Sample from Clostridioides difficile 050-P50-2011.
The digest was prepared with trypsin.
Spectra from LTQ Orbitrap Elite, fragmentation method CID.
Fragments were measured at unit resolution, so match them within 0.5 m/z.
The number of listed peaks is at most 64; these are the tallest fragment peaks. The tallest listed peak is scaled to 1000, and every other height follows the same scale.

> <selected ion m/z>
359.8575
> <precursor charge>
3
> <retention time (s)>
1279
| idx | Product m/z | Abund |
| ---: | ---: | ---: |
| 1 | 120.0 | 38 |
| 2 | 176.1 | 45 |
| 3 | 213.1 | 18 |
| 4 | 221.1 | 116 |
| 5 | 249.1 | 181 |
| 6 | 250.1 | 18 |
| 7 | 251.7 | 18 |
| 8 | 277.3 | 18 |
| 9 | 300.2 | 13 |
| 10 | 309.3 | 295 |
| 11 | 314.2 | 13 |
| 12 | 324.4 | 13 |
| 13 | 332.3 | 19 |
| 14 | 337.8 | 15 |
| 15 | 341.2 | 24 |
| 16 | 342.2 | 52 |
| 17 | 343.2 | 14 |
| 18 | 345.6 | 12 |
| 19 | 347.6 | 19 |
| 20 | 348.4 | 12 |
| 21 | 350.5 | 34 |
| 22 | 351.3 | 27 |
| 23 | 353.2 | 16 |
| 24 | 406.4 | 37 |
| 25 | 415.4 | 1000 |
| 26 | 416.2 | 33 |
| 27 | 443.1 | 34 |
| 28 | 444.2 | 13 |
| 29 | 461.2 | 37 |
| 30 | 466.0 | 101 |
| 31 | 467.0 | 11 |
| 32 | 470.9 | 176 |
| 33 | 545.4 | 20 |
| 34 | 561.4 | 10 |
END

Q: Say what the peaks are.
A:
- a2, 221.1
- b2, 249.1
- y5^2+, 309.3
- y7-H2O^2+, 406.4
- y7^2+, 415.4
- b4-H2O, 443.1
- b4-H2O M+1, 444.2
- b4, 461.2
- y8^2+, 466.0

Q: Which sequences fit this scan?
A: FTPDDKVQK - 0.98

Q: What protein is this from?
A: Peptidoglycan-binding exported protein (SAMEA1402366_02389, A0AB74R4Y5), residues 95 to 103 (not unique: other genes encoding it, 4).

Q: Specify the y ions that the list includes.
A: y5, y7 and y8.